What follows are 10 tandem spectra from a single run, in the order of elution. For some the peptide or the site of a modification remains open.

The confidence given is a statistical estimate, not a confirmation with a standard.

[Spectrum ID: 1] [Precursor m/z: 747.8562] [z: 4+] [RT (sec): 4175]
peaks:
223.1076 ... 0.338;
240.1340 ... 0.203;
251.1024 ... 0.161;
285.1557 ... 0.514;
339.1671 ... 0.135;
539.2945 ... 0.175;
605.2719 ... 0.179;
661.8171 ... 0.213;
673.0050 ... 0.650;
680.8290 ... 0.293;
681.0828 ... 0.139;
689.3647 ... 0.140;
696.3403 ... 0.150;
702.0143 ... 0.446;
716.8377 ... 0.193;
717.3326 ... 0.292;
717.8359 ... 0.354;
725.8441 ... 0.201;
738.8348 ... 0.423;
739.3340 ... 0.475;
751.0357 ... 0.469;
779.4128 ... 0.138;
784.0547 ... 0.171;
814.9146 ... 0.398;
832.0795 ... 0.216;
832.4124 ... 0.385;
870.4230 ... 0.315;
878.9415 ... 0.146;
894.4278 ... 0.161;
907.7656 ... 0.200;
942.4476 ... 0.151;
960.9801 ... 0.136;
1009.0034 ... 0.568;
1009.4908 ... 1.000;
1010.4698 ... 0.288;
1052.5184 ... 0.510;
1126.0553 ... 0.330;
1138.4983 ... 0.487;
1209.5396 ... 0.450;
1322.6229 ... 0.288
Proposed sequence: YSQDGSVFSPYQHNGKDVIFTGNRDR isolated at M+1
Confidence in the match: 90%
Monoisotopic mass: 2986.3958 Da
Intensity explained: 43%
What each peak is: 223.11 [a2], 251.10 [b2], 539.29 [y9++], 673.01 [y17+++], 689.36 [y12++], 702.01 [y18+++], 751.04 [y19+++], 784.05 [y20+++], 814.91 [y14++], 832.08 [y22+++], 832.41 [y22+++ 13C], 870.42 [y23+++], 878.94 [y15++], 1009.00 [y17++], 1052.52 [y18++], 1126.06 [y19++]

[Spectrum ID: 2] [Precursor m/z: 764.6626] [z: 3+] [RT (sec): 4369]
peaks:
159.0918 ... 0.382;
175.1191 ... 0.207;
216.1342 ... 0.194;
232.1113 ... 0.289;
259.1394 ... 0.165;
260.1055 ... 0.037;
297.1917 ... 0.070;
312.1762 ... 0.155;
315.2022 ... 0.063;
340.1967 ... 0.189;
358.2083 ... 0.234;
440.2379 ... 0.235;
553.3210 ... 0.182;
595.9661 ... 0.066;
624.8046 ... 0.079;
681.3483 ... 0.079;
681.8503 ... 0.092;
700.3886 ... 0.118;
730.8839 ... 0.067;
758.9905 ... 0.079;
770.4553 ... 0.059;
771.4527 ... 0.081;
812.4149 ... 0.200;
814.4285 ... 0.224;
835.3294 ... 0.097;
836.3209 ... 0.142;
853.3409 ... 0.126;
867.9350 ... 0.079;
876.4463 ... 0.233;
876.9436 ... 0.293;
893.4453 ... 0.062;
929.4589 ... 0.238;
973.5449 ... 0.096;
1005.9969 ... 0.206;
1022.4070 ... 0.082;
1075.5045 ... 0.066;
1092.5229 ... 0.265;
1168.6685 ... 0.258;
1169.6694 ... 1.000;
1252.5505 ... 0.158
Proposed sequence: QNHEDTQWC[Carbamidomethyl]YDNFIQHR isolated at M+1
Confidence in the match: 99%
Monoisotopic mass: 2289.9610 Da
Intensity explained: 37%
What each peak is: 159.09 [imm. W], 175.12 [y1], 312.18 [y2], 440.24 [y3], 553.32 [y4], 700.39 [y5], 814.43 [y6], 835.33 [b7-H2O], 836.32 [b7-NH3], 853.34 [b7], 929.46 [y7], 1075.50 [y8-NH3], 1092.52 [y8], 1252.55 [y9]

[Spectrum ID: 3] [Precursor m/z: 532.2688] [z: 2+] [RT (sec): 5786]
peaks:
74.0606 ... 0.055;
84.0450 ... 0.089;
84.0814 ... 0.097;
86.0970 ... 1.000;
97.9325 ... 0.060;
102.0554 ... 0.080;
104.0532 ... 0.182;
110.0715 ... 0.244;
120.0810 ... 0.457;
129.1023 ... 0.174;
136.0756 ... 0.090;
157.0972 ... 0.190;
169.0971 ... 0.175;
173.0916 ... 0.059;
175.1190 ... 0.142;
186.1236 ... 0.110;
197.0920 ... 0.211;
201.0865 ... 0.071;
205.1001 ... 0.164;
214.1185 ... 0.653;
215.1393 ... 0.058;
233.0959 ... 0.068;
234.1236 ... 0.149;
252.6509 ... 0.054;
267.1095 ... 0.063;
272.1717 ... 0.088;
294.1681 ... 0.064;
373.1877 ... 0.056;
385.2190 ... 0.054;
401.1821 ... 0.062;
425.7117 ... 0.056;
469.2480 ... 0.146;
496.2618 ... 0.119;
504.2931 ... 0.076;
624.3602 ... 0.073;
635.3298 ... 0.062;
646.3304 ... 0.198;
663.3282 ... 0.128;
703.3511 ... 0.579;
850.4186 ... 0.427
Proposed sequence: VNFGIN[Ammonia-loss]GFGR
Confidence in the match: 35%
Other candidates: something else (65%)
What each peak is: 86.10 [imm. L/I], 120.08 [imm. F], 175.12 [y1], 186.12 [a2], 197.09 [b2-NH3], 214.12 [b2], 401.18 [b4-NH3], 425.71 [y8++], 646.33 [y6], 703.35 [y7], 850.42 [y8]

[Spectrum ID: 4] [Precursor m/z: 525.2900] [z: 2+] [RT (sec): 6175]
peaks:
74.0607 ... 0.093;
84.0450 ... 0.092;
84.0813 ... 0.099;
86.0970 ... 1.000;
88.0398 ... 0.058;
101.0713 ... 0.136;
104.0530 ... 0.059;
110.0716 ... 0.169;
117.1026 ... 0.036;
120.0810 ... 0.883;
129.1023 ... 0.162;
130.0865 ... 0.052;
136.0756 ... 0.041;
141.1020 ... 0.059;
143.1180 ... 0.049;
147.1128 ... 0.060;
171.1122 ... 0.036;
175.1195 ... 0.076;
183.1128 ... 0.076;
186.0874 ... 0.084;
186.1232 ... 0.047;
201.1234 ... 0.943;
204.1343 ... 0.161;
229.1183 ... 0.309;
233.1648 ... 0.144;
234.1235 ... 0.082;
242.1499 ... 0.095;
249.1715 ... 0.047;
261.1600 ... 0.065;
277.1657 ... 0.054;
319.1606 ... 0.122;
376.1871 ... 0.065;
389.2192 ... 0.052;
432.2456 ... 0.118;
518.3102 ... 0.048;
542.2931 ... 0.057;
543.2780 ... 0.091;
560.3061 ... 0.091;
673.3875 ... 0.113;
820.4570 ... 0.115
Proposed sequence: DLFLQLDGK isolated at M+1
Confidence in the match: 99%
Monoisotopic mass: 1047.5601 Da
Intensity explained: 84%
What each peak is: 84.05 [imm. Q-NH3], 84.08 [imm. K-NH3], 86.10 [imm. L/I], 88.04 [a1], 101.07 [imm. Q], 120.08 [imm. F], 129.10 [y1-H2O], 130.09 [y1-NH3], 147.11 [y1], 186.12 [y2-H2O], 201.12 [a2], 204.13 [y2], 229.12 [b2], 233.16 [int LF-CO], 242.15 [int LQ], 261.16 [int LF], 319.16 [y3], 376.19 [b3], 389.22 [int FLQ], 432.25 [y4], 542.29 [y5-H2O], 543.28 [y5-NH3], 560.31 [y5], 673.39 [y6], 820.46 [y7]

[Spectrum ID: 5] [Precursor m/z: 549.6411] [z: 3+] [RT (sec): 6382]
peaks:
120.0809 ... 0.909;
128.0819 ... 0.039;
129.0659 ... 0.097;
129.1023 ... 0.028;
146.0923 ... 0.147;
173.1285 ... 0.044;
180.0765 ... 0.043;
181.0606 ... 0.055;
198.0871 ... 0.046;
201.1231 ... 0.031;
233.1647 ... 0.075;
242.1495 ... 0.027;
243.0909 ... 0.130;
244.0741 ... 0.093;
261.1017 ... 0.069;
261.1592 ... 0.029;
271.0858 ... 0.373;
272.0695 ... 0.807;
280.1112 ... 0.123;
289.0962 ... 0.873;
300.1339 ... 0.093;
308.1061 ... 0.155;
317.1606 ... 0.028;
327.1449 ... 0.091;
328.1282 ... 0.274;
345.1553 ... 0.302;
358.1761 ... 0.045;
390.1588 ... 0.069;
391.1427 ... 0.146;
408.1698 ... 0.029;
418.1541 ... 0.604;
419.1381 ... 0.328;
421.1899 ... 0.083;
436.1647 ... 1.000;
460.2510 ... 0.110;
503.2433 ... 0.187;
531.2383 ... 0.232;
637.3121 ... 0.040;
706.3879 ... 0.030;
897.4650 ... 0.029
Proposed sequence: KVPELMEIFVPSTR isolated at M+1
Confidence in the match: 30%
Other candidates: something else (70%)
What each peak is: 120.08 [imm. F], 460.25 [y4], 706.39 [y6]

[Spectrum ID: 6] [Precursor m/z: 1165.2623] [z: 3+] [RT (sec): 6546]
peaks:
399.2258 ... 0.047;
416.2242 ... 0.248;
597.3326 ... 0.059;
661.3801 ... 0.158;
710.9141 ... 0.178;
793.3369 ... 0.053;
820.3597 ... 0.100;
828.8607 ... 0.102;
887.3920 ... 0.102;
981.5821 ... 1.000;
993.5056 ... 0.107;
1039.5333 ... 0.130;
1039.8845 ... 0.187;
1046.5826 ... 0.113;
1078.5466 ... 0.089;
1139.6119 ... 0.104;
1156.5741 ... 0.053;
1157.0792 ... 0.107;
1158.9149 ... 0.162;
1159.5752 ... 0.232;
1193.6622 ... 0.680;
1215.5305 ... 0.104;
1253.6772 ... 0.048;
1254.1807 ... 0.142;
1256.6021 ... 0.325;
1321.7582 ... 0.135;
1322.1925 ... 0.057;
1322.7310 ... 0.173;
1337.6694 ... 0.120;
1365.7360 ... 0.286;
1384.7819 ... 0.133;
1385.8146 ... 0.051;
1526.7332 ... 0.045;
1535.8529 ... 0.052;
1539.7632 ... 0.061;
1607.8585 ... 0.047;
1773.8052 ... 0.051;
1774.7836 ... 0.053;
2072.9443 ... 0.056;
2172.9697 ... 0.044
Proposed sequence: FNDGDTISHDIADTTAVLADVKPDPQVLKPGSR isolated at M+1
Confidence in the match: 90%
Monoisotopic mass: 3491.7532 Da
Intensity explained: 71%
What each peak is: 399.23 [int VLAD], 416.22 [y4], 597.33 [y11++], 661.38 [y12++], 710.91 [y13++], 793.34 [b15-H2O++], 828.86 [b16-H2O++], 887.39 [b17++], 981.58 [y9], 1046.58 [y20++], 1139.61 [y22++], 1158.91 [parent-H2O+++], 1193.66 [y11], 1215.53 [b11], 1253.68 [y24++], 1254.18 [y24++ 13C], 1256.60 [b24++], 1321.76 [y12], 1322.19 [y25++], 1365.74 [y26++], 1535.85 [y14], 1773.81 [b17], 2072.94 [b20]

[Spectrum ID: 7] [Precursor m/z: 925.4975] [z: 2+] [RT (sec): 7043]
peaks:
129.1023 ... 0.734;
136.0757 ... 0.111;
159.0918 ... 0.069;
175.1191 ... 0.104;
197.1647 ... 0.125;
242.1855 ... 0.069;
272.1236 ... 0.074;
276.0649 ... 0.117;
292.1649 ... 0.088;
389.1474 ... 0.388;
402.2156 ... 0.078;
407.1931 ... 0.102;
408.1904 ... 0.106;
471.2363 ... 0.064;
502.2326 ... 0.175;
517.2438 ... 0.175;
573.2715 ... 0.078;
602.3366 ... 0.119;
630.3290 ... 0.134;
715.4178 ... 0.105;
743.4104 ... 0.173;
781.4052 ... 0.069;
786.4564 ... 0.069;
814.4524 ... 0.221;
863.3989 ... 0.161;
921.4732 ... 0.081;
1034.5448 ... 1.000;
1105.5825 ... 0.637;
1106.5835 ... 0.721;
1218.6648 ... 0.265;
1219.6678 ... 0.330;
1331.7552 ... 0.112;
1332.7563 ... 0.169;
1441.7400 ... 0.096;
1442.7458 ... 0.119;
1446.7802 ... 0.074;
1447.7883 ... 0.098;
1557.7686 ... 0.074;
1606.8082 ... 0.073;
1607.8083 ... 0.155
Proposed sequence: KIC[Carbamidomethyl]DLIAPGVFNMLTR isolated at M+2
Confidence in the match: 99%
Monoisotopic mass: 1846.9797 Da
Intensity explained: 76%
What each peak is: 175.12 [y1], 242.19 [b2], 276.06 [int C[Carbamidomethyl]D], 389.15 [int IC[Carbamidomethyl]D], 402.22 [b3], 502.23 [int IC[Carbamidomethyl]DL], 517.24 [b4], 602.34 [a5], 630.33 [b5], 715.42 [a6], 743.41 [b6], 781.41 [y6], 786.46 [a7], 814.45 [b7], 1034.54 [y9], 1105.58 [y10], 1106.58 [y10 13C], 1218.66 [y11], 1219.67 [y11 13C], 1331.76 [y12], 1332.76 [y12 13C], 1441.74 [b13-H2O], 1442.75 [b13-H2O 13C], 1446.78 [y13], 1447.79 [y13 13C], 1606.81 [y14], 1607.81 [y14 13C]

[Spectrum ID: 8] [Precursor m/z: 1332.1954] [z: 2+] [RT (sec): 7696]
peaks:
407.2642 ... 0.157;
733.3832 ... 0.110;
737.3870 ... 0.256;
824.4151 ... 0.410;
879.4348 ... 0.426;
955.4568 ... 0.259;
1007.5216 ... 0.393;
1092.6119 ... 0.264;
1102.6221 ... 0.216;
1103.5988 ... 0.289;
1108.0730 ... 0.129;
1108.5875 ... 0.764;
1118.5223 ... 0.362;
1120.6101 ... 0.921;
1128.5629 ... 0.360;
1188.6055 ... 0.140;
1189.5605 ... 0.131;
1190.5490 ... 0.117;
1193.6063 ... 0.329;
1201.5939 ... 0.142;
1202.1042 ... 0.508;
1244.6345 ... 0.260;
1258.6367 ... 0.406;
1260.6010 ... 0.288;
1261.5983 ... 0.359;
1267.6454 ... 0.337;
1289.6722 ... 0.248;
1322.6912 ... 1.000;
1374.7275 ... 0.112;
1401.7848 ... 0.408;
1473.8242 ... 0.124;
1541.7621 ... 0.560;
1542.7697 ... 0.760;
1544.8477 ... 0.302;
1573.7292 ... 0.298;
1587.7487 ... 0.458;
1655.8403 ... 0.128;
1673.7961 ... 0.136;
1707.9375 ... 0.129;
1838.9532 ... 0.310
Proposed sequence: AFLDRFEKLPAIAAYMSSNEFIK isolated at M+2
Confidence in the match: 99%
Monoisotopic mass: 2660.3672 Da
Intensity explained: 62%
What each peak is: 407.26 [y3], 737.39 [y6], 824.42 [y7], 879.43 [b7], 955.46 [y8], 1007.52 [b8], 1092.61 [a9], 1102.62 [b9-H2O], 1103.60 [b9-NH3], 1108.07 [y19++], 1118.52 [y9], 1120.61 [b9], 1189.56 [y10], 1201.59 [b21++], 1202.10 [b21++ 13C], 1260.60 [y11], 1261.60 [y11 13C], 1322.69 [parent-NH3++], 1401.78 [b12], 1541.76 [y14], 1542.77 [y14 13C]

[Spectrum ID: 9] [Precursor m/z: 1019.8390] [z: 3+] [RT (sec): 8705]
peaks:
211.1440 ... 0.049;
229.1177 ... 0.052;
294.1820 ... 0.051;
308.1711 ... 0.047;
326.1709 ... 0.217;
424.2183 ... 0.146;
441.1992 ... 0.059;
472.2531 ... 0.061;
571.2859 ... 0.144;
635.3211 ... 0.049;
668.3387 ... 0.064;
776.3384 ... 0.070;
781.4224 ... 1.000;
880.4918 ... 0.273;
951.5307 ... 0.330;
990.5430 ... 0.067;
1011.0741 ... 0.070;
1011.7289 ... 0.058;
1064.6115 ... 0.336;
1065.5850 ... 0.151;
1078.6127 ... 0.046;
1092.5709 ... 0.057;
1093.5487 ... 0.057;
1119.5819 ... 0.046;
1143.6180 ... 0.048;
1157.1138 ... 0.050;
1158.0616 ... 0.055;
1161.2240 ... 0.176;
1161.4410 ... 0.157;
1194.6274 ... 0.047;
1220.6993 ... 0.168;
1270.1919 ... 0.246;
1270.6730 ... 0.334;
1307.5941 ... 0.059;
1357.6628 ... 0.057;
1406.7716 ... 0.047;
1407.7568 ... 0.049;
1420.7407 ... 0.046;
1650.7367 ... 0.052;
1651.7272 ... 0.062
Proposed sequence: IDDPLDSC[Carbamidomethyl]PVHMGGGVWGVLAVPLFNYK isolated at M+1
Confidence in the match: 90%
Monoisotopic mass: 3055.4936 Da
Intensity explained: 57%
What each peak is: 211.14 [int PL], 229.12 [b2], 326.17 [int DPL], 424.22 [y3], 441.20 [b4], 472.25 [int PLFN], 571.29 [y4], 635.32 [int PLFNY], 781.42 [y6], 880.49 [y7], 951.53 [y8], 1064.61 [y9], 1220.70 [y11], 1406.77 [y12]

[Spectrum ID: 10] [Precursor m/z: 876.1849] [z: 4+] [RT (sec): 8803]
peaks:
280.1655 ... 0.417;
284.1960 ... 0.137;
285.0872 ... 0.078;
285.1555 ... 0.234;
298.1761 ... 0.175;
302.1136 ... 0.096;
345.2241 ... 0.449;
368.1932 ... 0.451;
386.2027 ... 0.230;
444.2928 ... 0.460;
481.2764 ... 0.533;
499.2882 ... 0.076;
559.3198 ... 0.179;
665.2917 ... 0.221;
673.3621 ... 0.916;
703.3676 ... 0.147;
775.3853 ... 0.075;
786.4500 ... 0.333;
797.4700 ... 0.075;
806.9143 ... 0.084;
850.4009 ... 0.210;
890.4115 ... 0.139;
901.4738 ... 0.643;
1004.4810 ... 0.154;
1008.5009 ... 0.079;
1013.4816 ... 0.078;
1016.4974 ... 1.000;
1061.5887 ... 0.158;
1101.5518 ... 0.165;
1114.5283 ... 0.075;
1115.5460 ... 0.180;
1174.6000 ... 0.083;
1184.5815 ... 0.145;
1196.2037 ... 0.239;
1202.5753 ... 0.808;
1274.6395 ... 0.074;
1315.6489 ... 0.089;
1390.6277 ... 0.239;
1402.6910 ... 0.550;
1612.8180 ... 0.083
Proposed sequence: GVQTIFETYGKPFYEQ[Deamidated]PISLWDDINDVGLR
Confidence in the match: 50%
Other candidates: GVQTIFETYGKPFYEQPISLWDDINDVGLR isolated at M+1 (40%)
What each peak is, assuming the first: 280.17 [y5++], 285.16 [b3], 298.18 [int PIS], 302.11 [int WD], 345.22 [y3], 368.19 [b4-H2O], 386.20 [b4], 444.29 [y4], 481.28 [b5-H2O], 499.29 [b5], 559.32 [y5], 673.36 [y6], 775.39 [b7], 786.45 [y7], 806.91 [y14++], 901.47 [y8], 1008.50 [y17-H2O++], 1016.50 [y9], 1184.58 [y10-H2O], 1202.58 [y10], 1315.65 [y11], 1402.69 [y12], 1612.82 [y14]

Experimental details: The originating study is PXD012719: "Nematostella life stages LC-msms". In terms of species, the sample is from Nematostella vectensis. Proteins were cut into peptides with trypsin. The measurements used Q Exactive as the mass spectrometer and HCD for fragmentation.